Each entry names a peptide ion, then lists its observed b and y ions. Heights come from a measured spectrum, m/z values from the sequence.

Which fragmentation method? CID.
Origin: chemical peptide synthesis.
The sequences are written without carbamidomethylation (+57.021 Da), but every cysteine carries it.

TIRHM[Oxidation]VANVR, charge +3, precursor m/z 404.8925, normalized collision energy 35
175.119,476 y1
215.139,476 b2
254.653,952 b4 2+
274.187,238 y2
328.171,4760 b5 2+
353.189,2142 y6 2+
371.240,1428 b3
377.705,6664 b6 2+
388.230,1904 y3
413.224,476 b7 2+
421.719,952 y7 2+
459.267,7143 y4
470.245,714 b8 2+
499.769,9999 y8 2+
508.299,3095 b4
519.779,238 b9 2+
556.311,1190 y9 2+
558.336,2856 y5
655.334,238 b5
705.371,476 y6

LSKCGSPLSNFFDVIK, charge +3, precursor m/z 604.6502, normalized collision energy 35
201.123,400 b2
260.197,600 y2
311.184,100 y5 2+
329.218,300 b3
359.265,1100 y3
365.681,900 b7 2+
384.718,400 y6 2+
422.223,3601 b8 2+
441.740,1000 y7 2+
465.739,1999 b9 2+
474.292,1899 y4
485.256,2300 y8 2+
489.249,500 b4
522.761,1800 b10 2+
541.798,300 y9 2+
546.270,300 b5
590.324,7001 y10 2+
596.295,1899 b11 2+
621.361,9999 y5
633.302,4499 b6
633.840,1000 y11 2+
662.351,500 y12 2+
669.829,400 b12 2+
727.343,1200 b13 2+
730.355,1200 b7
742.366,1000 y13 2+
768.429,7900 y6
776.877,1200 b14 2+
806.414,5000 y14 2+
833.419,1500 b15 2+
843.439,2900 b8
849.930,3401 y15 2+
882.472,5000 y7
930.471,1000 b9
969.504,7900 y8
1044.514,200 b10
1082.588,600 y9
1179.641,100 y10

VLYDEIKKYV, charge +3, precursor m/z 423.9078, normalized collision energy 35
213.160,1200 b2
325.715,600 y5 2+
390.237,200 y6 2+
447.750,200 y7 2+
529.282,9999 y8 2+
585.824,2400 y9 2+

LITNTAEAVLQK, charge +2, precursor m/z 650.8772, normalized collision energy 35
227.175,1803 b2
275.171,1476 y2
328.223,984 b3
388.255,8852 y3
430.248,328 y8 2+
442.266,1147 b4
487.324,2788 y4
537.793,4917 y10 2+
543.314,1803 b5
558.361,3115 y5
594.335,820 y11 2+
614.351,1639 b6
687.404,3769 y6
743.393,820 b7
758.441,4262 y7
814.430,1311 b8
859.488,1803 y8
913.499,6723 b9
973.531,2295 y9
1026.583,2295 b10
1074.579,9999 y10
1154.642,1639 b11

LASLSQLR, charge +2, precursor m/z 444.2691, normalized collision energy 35
175.119,300 y1
185.128,2400 b2
272.160,800 b3
288.203,700 y2
352.208,900 y6 2+
385.245,700 b4
387.727,200 y7 2+
416.262,800 y3
472.277,200 b5
503.294,4399 y4
600.335,400 b6
616.378,1100 y5
703.410,9999 y6
713.419,300 b7
774.447,700 y7

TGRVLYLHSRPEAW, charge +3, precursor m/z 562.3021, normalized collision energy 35
205.097,900 y1
207.627,100 b4 2+
276.134,300 y2
315.178,200 b3
345.700,200 b6 2+
373.185,200 y6 2+
402.242,300 b7 2+
405.177,300 y3
414.246,200 b4
441.714,2800 y7 2+
470.772,4599 b8 2+
498.257,1100 y8 2+
502.230,900 y4
514.288,1000 b9 2+
527.330,4099 b5
579.788,200 y9 2+
592.338,1400 b10 2+
636.330,300 y10 2+
640.865,400 b11 2+
658.331,1000 y5
685.864,300 y11 2+
690.393,3100 b6
705.386,6498 b12 2+
740.905,9999 b13 2+
745.363,5898 y6
792.426,400 y13 2+
803.477,5200 b7
882.422,2800 y7
940.536,100 b8
995.506,300 y8

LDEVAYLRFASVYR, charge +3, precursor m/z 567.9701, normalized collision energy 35
229.118,1200 b2
358.161,800 b3
437.251,200 y3
449.748,400 y7 2+
457.229,700 b4
480.761,900 b8 2+
506.290,800 y8 2+
524.283,1000 y4
528.266,400 b5
587.822,1899 y9 2+
589.814,800 b10 2+
595.320,300 y5
623.341,5000 y10 2+
633.330,100 b11 2+
672.875,4099 y11 2+
691.330,200 b6
737.396,9999 y12 2+
742.388,700 y6
794.910,3401 y13 2+
804.414,100 b7
960.515,100 b8

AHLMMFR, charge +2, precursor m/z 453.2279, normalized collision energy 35
175.119,400 y1
209.103,4799 b2
322.187,3200 y2
417.709,2400 y6 2+
584.268,3899 y4
697.352,9999 y5
731.337,200 b6